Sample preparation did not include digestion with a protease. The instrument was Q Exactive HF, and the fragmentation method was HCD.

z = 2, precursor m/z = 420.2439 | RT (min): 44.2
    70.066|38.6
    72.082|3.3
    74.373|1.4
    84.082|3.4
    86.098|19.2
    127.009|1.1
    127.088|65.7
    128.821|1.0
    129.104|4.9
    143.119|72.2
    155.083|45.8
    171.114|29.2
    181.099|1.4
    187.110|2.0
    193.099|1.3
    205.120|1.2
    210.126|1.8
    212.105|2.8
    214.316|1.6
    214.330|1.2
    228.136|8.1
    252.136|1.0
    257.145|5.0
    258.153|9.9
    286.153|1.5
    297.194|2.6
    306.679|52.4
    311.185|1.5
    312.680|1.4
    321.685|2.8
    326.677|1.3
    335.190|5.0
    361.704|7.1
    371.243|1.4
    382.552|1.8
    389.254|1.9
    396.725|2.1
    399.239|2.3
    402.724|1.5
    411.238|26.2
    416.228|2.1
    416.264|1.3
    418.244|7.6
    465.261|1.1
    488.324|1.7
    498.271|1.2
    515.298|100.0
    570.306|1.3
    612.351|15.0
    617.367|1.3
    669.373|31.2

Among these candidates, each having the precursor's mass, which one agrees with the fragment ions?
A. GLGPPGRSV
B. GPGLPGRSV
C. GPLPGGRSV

It's A: GLGPPGRSV. Matching b and y ions: 11 for A, 7 for B and 4 for C.

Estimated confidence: 99%
Fragment assignments: y2 = 205.120, y4 = 418.244, y5 = 515.298, y5^2+ = 258.153, y6 = 612.351, y6^2+ = 306.679, y7 = 669.373, y7^2+ = 335.190, b2 = 171.114, b3 = 228.136, b8^2+ = 361.704, y2-H2O = 187.110, y5-NH3 = 498.271, y7-NH3^2+ = 326.677, b3-H2O = 210.126, a2 = 143.119, precursor-H2O^2+ = 411.238, int(GP-CO) = 127.088, int(GP) = 155.083, int(GPP) = 252.136, int(PGR) = 311.185, P immonium = 70.066, V immonium = 72.082, L/I immonium = 86.098